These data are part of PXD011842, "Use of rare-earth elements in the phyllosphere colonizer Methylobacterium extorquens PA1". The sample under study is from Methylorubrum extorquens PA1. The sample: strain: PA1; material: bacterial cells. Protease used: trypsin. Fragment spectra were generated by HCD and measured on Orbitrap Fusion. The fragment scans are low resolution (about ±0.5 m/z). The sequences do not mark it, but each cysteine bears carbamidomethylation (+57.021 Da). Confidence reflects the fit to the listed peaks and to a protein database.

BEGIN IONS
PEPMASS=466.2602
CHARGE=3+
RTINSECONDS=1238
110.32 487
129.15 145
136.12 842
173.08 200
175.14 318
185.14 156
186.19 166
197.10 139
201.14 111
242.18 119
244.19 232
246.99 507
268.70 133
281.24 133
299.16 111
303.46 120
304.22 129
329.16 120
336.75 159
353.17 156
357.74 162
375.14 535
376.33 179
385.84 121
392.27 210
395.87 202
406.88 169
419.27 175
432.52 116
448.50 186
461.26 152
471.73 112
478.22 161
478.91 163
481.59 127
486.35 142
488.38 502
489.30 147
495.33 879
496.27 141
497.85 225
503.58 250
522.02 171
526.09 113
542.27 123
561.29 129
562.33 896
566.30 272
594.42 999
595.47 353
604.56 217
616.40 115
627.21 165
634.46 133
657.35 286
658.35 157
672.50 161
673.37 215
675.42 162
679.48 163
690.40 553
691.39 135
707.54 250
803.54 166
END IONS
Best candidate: RAPAVVIQGSNER
Certainty: very high
Lower-ranked matches: n/a
Molecular formula: C58H101N21O19
Precursor error: +0.4 ppm
Share of listed intensity explained: 32%
Bonds covered: 6 of 12
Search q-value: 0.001
Precursor neutral mass: 1395.759 Da
Residues the ladder does not order: R1-V5, G9-N11
Matched peaks: 129.15 (a1), 175.14 (y1), 304.22 (y2), 495.33 (b5), 496.27 (b5 isotope), 562.33 (y5), 594.42 (b6), 595.47 (b6 isotope), 690.40 (y6), 691.39 (y6 isotope), 707.54 (b7), 803.54 (y7)